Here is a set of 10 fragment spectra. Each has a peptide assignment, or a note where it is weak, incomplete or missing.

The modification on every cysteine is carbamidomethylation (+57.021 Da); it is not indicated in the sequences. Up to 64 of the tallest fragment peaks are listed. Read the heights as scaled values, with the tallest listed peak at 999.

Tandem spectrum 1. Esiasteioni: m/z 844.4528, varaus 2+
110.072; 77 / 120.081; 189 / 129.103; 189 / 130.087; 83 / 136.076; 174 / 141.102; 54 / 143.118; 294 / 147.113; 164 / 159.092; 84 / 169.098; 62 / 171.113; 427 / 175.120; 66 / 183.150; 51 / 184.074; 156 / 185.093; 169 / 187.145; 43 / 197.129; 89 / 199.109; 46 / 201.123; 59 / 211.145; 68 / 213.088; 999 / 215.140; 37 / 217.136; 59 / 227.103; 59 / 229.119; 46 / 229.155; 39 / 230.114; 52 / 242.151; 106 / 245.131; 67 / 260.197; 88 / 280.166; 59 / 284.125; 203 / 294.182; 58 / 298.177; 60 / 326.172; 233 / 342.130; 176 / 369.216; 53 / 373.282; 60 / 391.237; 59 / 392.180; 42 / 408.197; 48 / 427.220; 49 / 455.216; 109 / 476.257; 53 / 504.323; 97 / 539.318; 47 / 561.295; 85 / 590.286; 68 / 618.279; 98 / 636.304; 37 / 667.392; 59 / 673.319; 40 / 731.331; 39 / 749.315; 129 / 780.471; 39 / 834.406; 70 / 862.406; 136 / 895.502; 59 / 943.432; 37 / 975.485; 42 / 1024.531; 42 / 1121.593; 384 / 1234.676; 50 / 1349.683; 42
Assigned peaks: 147.113 -> y1 +K | 260.197 -> y2 +I | 373.282 -> y3 +L | 504.323 -> y4 +M | 667.392 -> y5 +Y | 780.471 -> y6 +L | 895.502 -> y7 +D | 1024.531 -> y8 +E | 1121.593 -> y9 +P | 561.295 -> y9 2+ | 1234.676 -> y10 +L | 171.113 -> b2 +GL | 242.151 -> b3 +A | 129.103 -> y1-H2O | 130.087 -> y1-NH3 | 143.118 -> a2 | 284.125 -> int(APD) | 326.172 -> int(PDL) | 342.130 -> int(PED) | 392.180 -> int(DLY) | 408.197 -> int(LYM) | 455.216 -> int(DLPE) | 618.279 -> int(PEDLY) | 749.315 -> int(PEDLYM) | 136.076 -> imm(Y)
ID: GLAPDLPEDLYMLIK (confidence 99%)

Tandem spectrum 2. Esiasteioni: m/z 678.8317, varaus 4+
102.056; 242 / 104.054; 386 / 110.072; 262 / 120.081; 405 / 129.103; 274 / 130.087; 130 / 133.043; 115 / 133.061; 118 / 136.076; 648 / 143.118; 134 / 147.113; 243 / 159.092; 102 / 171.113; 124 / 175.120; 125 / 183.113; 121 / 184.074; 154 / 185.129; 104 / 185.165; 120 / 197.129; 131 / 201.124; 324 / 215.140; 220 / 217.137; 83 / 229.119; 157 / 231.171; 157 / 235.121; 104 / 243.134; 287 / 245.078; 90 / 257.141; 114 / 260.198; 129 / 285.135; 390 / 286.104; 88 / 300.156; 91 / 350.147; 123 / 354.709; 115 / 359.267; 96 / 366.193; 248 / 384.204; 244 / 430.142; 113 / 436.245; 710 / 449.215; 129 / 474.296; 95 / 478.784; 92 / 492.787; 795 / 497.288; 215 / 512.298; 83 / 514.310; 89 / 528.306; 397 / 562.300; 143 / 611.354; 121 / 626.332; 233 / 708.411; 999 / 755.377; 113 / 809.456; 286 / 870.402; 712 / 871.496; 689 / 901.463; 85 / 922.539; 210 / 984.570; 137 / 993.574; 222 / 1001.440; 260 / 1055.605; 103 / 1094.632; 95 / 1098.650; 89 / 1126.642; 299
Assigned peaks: 147.113 -> y1 +K | 260.198 -> y2 +L | 359.267 -> y3 +V | 474.296 -> y4 +D | 611.354 -> y5 +H | 708.411 -> y6 +P | 354.709 -> y6 2+ | 809.456 -> y7 +T | 922.539 -> y8 +L | 993.574 -> y9 +A | 1094.632 -> y10 +T | 285.135 -> b2 +HF | 384.204 -> b3 +V | 497.288 -> b4 +L | 626.332 -> b5 +E | 755.377 -> b6 +E | 870.402 -> b7 +D | 1001.440 -> b8 +M | 129.103 -> y1-H2O | 130.087 -> y1-NH3 | 366.193 -> b3-H2O | 257.141 -> a2 | 185.129 -> int(AL) | 197.129 -> int(LT-H2O) | 201.124 -> int(EV-CO) | 215.140 -> int(LT) | 229.119 -> int(EV) | 235.121 -> int(PH) | 243.134 -> int(LE) | 245.078 -> int(ED) | 350.147 -> int(PHD) | 449.215 -> int(PHDV) | 562.300 -> int(PHDVL) | 102.056 -> imm(E) | 104.054 -> imm(M) | 110.072 -> imm(H) | 120.081 -> imm(F) | 133.043 -> imm(C(cam))
ID: HFVLEEDMLEVDCTALTPHDVLK selected as M+1 (confidence 99%)

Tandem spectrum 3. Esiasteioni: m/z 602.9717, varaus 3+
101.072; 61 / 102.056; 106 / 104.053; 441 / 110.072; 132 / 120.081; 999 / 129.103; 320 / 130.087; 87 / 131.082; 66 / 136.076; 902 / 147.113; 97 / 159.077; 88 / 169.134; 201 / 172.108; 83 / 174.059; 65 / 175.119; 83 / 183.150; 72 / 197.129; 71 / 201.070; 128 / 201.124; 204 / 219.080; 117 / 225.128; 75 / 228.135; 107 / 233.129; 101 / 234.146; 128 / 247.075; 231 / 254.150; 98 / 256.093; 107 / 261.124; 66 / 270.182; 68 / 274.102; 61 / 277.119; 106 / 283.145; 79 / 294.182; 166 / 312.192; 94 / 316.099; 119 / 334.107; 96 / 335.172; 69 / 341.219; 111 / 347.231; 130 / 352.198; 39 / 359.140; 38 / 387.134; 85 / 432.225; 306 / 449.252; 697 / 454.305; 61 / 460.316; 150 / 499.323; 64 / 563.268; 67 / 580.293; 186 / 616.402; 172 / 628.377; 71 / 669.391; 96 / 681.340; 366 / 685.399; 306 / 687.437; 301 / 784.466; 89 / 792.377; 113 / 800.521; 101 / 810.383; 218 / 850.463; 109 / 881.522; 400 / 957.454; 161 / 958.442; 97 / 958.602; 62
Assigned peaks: 352.198 -> y2 +YR[Methyl] | 449.252 -> y3 +P | 225.128 -> y3 2+ | 580.293 -> y4 +M | 681.340 -> y5 +T | 810.383 -> y6 +E | 957.454 -> y7 +F | 499.323 -> b5 | 850.463 -> b8 +STY | 172.108 -> y1-NH3 | 335.172 -> y2-NH3 | 432.225 -> y3-NH3 | 563.268 -> y4-NH3 | 792.377 -> y6-H2O | 312.192 -> b3-NH3 | 669.391 -> b7-H2O | 131.082 -> int(SA-CO) | 159.077 -> int(SA) | 201.124 -> int(IS) | 233.129 -> int(PY-CO) | 261.124 -> int(PY) | 277.119 -> int(FE) | 102.056 -> imm(E) | 104.053 -> imm(M) | 120.081 -> imm(F) | 136.076 -> imm(Y)
ID: KISAVSTYFETMPYR[Methyl] (confidence 85%) or something else (confidence 15%)

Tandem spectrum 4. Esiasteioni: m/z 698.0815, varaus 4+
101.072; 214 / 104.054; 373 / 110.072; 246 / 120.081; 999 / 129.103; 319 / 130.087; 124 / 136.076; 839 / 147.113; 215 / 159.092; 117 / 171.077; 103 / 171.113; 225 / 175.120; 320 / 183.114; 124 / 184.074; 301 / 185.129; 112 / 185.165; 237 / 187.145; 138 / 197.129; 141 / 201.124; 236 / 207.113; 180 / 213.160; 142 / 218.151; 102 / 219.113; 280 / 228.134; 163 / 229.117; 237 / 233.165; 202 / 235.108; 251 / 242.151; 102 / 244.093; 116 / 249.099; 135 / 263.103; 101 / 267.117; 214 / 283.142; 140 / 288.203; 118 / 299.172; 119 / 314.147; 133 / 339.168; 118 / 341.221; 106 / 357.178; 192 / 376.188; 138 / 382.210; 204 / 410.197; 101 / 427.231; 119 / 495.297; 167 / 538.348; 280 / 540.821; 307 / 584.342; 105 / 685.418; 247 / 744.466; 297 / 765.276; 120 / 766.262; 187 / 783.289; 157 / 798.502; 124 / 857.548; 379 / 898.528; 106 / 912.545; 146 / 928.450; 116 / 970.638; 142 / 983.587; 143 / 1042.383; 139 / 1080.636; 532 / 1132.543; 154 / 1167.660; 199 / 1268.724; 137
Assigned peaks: 175.120 -> y1 +R | 288.203 -> y2 +L | 538.348 -> y4 +HI | 685.418 -> y5 +F | 798.502 -> y6 +L | 912.545 -> y7 +N | 983.587 -> y8 +A | 1080.636 -> y9 +P | 540.821 -> y9 2+ | 1167.660 -> y10 +S | 584.342 -> y10 2+ | 1268.724 -> y11 +T | 783.289 -> b6 | 1042.383 -> b8 +MQ | 249.099 -> b2-NH3 | 765.276 -> b6-H2O | 766.262 -> b6-NH3 | 101.072 -> a1 | 185.129 -> int(IA) | 207.113 -> int(AY-CO) | 228.134 -> int(NL) | 235.108 -> int(AY) | 242.151 -> int(QI) | 244.093 -> int(QD) | 283.142 -> int(PAN) | 299.172 -> int(ANL) | 357.178 -> int(TSPA) | 104.054 -> imm(M) | 110.072 -> imm(H) | 120.081 -> imm(F) | 136.076 -> imm(Y)
ID: QHQDCNMQIAYMTSPANLFHILR selected as M+1 (confidence 98%)

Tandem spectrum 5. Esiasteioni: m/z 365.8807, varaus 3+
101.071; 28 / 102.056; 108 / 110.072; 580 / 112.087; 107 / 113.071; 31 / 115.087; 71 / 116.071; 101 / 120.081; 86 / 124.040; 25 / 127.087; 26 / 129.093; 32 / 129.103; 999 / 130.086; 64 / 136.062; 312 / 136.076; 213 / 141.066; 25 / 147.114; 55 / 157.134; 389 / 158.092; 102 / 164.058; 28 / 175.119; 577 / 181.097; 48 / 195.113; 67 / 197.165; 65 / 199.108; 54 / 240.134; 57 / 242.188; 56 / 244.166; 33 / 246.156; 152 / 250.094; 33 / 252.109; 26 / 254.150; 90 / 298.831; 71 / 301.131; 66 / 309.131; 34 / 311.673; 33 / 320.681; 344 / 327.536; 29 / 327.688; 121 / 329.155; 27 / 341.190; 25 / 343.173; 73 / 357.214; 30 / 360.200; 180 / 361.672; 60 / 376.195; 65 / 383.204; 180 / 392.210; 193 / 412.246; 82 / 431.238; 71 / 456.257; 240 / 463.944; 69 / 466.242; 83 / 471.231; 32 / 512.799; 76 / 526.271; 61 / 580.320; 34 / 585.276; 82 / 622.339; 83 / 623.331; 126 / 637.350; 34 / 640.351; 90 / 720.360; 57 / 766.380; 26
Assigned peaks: 175.119 -> y1 +R | 640.351 -> y5 | 320.681 -> y5 2+ | 392.210 -> y6 2+ +E[Methyl] | 456.257 -> y7 2+ +K | 512.799 -> y8 2+ +L | 158.092 -> y1-NH3 | 526.271 -> y4-NH3 | 622.339 -> y5-H2O | 623.331 -> y5-NH3 | 311.673 -> y5-H2O 2+ | 766.380 -> y6-NH3 | 383.204 -> y6-H2O 2+ | 157.134 -> a2 | 466.242 -> int(PPRD) | 112.087 -> imm(R-NH3)
ID: ALKE[Methyl]PPRDR (confidence 90%)

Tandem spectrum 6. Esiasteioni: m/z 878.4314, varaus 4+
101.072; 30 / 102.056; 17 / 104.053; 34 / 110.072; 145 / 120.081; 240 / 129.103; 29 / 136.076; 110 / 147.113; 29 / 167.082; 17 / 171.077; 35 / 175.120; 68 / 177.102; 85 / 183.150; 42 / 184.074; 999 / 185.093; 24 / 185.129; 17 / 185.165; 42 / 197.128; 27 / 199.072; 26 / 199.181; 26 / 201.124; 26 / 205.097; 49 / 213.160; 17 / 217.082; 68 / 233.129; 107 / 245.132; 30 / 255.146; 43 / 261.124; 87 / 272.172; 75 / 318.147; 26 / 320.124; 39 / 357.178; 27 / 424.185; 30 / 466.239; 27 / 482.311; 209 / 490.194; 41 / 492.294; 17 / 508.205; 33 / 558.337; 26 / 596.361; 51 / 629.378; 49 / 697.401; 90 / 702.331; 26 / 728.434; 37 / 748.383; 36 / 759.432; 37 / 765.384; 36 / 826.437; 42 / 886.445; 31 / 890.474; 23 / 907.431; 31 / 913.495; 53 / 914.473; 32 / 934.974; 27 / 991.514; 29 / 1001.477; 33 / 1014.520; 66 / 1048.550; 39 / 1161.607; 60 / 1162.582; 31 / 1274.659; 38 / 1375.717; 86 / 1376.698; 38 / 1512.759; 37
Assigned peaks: 175.120 -> y1 +R | 272.172 -> y2 +P | 482.311 -> y4 +PL | 596.361 -> y5 +N | 697.401 -> y6 +T | 826.437 -> y7 +E | 1014.520 -> y9 +TS | 1161.607 -> y10 +F | 1274.659 -> y11 +L | 1375.717 -> y12 +T | 1512.759 -> y13 +H | 934.974 -> y17 2+ | 991.514 -> y18 2+ +L | 914.473 -> y25 3+ | 205.097 -> b2 +GF | 320.124 -> b3 +D | 508.205 -> b5 +TS | 255.146 -> y2-NH3 | 748.383 -> y13-NH3 2+ | 490.194 -> b5-H2O | 177.102 -> a2 | 167.082 -> int(SP-H2O) | 185.093 -> int(SP) | 185.129 -> int(AL) | 199.072 -> int(DT-H2O) | 217.082 -> int(DT) | 233.129 -> int(PY-CO) | 261.124 -> int(PY) | 318.147 -> int(YGP) | 357.178 -> int(LGDA) | 424.185 -> int(PYY) | 102.056 -> imm(E) | 110.072 -> imm(H) | 120.081 -> imm(F) | 136.076 -> imm(Y)
ID: GFDTSPYYGPSEILLGDALHTLFTSETNPLPR selected as M+2 (confidence 99%)

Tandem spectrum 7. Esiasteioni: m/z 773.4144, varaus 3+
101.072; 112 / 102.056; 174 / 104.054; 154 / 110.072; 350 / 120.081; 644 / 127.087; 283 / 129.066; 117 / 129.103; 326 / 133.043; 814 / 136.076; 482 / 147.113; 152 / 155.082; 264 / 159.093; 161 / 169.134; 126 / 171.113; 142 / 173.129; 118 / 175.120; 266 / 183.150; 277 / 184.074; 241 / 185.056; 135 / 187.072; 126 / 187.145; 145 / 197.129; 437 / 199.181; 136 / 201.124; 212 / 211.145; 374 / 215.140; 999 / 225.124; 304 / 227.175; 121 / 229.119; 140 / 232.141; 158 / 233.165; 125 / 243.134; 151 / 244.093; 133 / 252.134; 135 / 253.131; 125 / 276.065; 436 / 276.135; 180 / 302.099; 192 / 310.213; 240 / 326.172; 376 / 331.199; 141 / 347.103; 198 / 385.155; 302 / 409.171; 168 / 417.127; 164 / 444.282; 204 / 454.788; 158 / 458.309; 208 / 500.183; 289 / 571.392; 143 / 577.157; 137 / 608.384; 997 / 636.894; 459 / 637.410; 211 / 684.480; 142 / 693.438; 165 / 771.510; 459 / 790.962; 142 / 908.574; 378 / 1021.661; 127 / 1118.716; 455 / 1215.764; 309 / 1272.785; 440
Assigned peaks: 175.120 -> y1 +R | 232.141 -> y2 +G | 458.309 -> y4 +LL | 571.392 -> y5 +I | 684.480 -> y6 +L | 771.510 -> y7 +S | 908.574 -> y8 +H | 454.788 -> y8 2+ | 1021.661 -> y9 +L | 1118.716 -> y10 +P | 1215.764 -> y11 +P | 608.384 -> y11 2+ | 1272.785 -> y12 +G | 636.894 -> y12 2+ | 693.438 -> y13 2+ +L | 243.134 -> b2 +EL | 225.124 -> b2-H2O | 385.155 -> b3-H2O | 500.183 -> b4-H2O | 102.056 -> a1 | 215.140 -> a2 | 127.087 -> int(GP-CO) | 155.082 -> int(GP) | 171.113 -> int(LG) | 173.129 -> int(SL-CO) | 183.150 -> int(PL-CO) | 187.072 -> int(DA) | 199.181 -> int(LL-CO) | 201.124 -> int(SL) | 211.145 -> int(PL) | 227.175 -> int(LL) | 229.119 -> int(DL) | 252.134 -> int(GPP) | 276.065 -> int(CD) | 302.099 -> int(DAD) | 347.103 -> int(CDA) | 417.127 -> int(DADD) | 110.072 -> imm(H) | 133.043 -> imm(C(cam))
ID: ELCDADDLLGPPLHSLILLGR selected as M+1 (confidence 99%)

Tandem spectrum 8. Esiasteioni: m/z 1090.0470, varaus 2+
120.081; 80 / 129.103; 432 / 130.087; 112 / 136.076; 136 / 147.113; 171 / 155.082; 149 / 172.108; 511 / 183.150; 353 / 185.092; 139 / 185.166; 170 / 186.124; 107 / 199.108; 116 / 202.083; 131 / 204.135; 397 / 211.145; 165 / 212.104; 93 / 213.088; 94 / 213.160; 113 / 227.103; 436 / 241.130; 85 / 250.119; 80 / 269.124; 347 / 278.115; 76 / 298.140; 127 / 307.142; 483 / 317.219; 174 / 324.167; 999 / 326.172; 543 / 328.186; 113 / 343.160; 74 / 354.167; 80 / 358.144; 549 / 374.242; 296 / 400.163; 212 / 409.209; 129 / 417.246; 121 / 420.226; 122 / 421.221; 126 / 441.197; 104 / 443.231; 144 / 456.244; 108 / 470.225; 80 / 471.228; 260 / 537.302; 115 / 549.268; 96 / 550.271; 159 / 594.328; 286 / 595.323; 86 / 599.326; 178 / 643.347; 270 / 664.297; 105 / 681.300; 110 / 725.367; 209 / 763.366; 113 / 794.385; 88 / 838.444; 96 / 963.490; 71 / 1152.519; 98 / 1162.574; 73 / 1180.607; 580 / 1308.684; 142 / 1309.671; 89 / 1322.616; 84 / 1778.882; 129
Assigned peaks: 147.113 -> y1 +K | 204.135 -> y2 +G | 317.219 -> y3 +L | 374.242 -> y4 +G | 537.302 -> y5 +Y | 594.328 -> y6 +G | 725.367 -> y7 +M | 838.444 -> y8 +I | 1180.607 -> y12 | 1308.684 -> y13 +K | 212.104 -> b3 +GGP | 269.124 -> b4 +G | 400.163 -> b5 +M | 129.103 -> y1-H2O | 130.087 -> y1-NH3 | 186.124 -> y2-H2O | 1162.574 -> y12-H2O | 1322.616 -> b14-H2O | 241.130 -> a4 | 278.115 -> int(GYG) | 343.160 -> int(PSSA) | 358.144 -> int(MPE) | 456.244 -> int(PSSAI) | 471.228 -> int(PEML) | 599.326 -> int(PEMLK) | 136.076 -> imm(Y)
ID: GGPGMPEMLKPSSAIMGYGLGK selected as M+1 (confidence 99%)

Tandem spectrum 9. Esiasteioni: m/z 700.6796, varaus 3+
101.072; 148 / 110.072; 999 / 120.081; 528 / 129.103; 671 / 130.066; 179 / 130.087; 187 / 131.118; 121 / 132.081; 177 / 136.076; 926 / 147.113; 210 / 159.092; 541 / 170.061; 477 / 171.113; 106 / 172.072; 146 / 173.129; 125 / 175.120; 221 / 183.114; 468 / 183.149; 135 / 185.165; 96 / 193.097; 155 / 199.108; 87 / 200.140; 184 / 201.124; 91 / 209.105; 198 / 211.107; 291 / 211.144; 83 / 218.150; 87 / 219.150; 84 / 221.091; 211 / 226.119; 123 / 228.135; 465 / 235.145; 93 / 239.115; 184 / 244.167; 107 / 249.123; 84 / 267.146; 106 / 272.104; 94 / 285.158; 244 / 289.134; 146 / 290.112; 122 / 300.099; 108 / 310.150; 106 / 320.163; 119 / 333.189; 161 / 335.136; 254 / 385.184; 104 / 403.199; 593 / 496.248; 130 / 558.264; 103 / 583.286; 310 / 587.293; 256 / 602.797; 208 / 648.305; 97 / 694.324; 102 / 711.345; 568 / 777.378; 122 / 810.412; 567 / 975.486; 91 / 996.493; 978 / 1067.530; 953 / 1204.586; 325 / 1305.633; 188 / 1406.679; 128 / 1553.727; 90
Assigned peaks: 333.189 -> y3 +GSR[Methyl] | 496.248 -> y4 +Y | 583.286 -> y5 +S | 711.345 -> y6 +Q | 810.412 -> y7 +V | 996.493 -> y8 +W | 1067.530 -> y9 +A | 1204.586 -> y10 +H | 602.797 -> y10 2+ | 1305.633 -> y11 +T | 1406.679 -> y12 +T | 777.378 -> y13 2+ +F | 228.135 -> b2 +LN | 285.158 -> b3 +G | 694.324 -> y6-NH3 | 211.107 -> b2-NH3 | 267.146 -> b3-H2O | 200.140 -> a2 | 172.072 -> int(NG) | 193.097 -> int(GY-CO) | 209.105 -> int(HA) | 221.091 -> int(GY) | 239.115 -> int(TH) | 249.123 -> int(FT) | 310.150 -> int(THA) | 320.163 -> int(GYV) | 335.136 -> int(NGY) | 101.072 -> imm(Q) | 110.072 -> imm(H) | 120.081 -> imm(F) | 136.076 -> imm(Y) | 159.092 -> imm(W)
ID: LNGYVFTTHAWVQSYGSR[Methyl] (confidence 50%) or something else (confidence 50%)

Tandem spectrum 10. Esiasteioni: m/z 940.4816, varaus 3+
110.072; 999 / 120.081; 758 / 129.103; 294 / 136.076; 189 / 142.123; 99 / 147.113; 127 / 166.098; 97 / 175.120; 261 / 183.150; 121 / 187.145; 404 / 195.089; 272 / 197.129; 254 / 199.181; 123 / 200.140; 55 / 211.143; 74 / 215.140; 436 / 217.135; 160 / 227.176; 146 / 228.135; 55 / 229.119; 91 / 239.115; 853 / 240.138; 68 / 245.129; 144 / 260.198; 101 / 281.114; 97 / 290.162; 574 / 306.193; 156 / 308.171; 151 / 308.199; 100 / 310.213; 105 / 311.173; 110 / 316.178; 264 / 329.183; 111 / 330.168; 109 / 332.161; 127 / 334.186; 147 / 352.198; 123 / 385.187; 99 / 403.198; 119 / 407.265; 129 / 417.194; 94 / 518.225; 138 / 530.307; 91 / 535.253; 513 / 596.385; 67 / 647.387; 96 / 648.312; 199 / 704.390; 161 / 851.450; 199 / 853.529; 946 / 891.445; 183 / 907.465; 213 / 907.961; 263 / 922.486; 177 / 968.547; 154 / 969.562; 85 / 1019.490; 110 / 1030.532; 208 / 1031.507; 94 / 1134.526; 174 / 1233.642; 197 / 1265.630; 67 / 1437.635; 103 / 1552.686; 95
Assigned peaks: 175.120 -> y1 +R | 530.307 -> y4 +NQI | 853.529 -> y7 +PIL | 968.547 -> y8 +D | 1233.642 -> y21 2+ | 239.115 -> b2 +HT | 352.198 -> b3 +L | 1031.507 -> b18 2+ | 1265.630 -> b22 2+ | 334.186 -> b3-H2O | 308.199 -> int(LPP) | 310.213 -> int(PIV) | 407.265 -> int(PPIV) | 110.072 -> imm(H)
ID: HTLPPIVTHNMLNDHEDPILNQIR selected as M+2 (confidence 75%) or HTLPPIVTHN[Deamidated]MLNDHEDPILNQIR selected as M+1 (confidence 5%) or HTLPPIVTHNMLN[Deamidated]DHEDPILNQIR selected as M+1 (confidence 5%) or something else (confidence 15%)
The 1 Da shift has two readings: isotope or deamidation.

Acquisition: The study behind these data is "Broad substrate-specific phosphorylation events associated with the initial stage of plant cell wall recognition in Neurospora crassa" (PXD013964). The sample was taken from Neurospora crassa. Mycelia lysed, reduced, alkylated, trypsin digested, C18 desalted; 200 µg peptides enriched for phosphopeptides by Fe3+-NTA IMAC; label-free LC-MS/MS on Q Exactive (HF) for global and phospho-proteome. Sample conditions: strain: FGSC 2489; genotype: wild type; medium: Vogel's salts, pre-grown on 2% sucrose; treatment: cellobiose; dose: 0.5%; time: 2 minute. The peptides result from digestion with trypsin.